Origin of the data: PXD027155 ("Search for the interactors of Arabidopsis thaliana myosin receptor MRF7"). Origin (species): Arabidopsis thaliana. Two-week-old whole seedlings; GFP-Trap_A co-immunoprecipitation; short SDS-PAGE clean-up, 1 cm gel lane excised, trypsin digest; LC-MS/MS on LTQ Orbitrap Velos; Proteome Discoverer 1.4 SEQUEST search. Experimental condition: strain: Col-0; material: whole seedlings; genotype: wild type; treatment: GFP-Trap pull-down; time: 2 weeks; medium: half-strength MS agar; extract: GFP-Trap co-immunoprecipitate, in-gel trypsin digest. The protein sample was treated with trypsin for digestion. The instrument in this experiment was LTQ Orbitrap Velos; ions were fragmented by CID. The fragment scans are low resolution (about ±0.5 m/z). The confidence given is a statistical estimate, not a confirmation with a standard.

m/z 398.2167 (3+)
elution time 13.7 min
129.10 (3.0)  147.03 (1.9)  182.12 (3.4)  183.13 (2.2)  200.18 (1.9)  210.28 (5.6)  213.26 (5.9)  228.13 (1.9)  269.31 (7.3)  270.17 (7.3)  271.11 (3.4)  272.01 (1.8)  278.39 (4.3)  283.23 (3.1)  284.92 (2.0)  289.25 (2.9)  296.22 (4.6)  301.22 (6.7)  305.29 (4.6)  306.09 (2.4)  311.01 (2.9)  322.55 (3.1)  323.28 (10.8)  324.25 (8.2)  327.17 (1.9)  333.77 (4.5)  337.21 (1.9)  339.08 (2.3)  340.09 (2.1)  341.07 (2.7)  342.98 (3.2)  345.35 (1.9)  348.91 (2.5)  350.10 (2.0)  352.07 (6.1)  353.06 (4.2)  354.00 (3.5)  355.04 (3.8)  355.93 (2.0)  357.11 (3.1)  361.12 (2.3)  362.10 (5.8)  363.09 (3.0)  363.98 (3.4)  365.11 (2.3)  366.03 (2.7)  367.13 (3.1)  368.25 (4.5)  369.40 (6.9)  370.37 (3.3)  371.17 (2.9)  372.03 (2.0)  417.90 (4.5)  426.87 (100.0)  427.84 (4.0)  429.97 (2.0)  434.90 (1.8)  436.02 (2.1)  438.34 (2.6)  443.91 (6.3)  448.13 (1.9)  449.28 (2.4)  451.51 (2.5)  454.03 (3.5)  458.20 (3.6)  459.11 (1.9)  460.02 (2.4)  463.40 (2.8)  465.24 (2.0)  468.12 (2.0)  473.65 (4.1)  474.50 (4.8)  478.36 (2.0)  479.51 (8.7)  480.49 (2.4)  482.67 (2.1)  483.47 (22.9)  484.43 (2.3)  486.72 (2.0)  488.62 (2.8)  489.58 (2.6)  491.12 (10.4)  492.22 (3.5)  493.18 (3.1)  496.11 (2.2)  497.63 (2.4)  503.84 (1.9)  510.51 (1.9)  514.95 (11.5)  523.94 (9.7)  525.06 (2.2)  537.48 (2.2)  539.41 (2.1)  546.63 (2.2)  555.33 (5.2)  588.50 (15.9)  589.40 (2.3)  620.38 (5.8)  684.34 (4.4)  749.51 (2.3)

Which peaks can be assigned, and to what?
289.25 y_3 +AAK
555.33 y_5 +EH
684.34 y_6 +E
426.87 y_8²⁺ +PA
483.47 y_9²⁺ +I
438.34 b_4
323.28 b_3-H2O
479.51 b_9-H2O²⁺
514.95 b_10-H2O²⁺
523.94 b_10²⁺ or y_10-H2O²⁺

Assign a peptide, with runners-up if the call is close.
QVIPAEEHAAK
Probability correct: 0.99
Alternatives: none found

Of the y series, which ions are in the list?
y3, y5, y6, y8 and y9.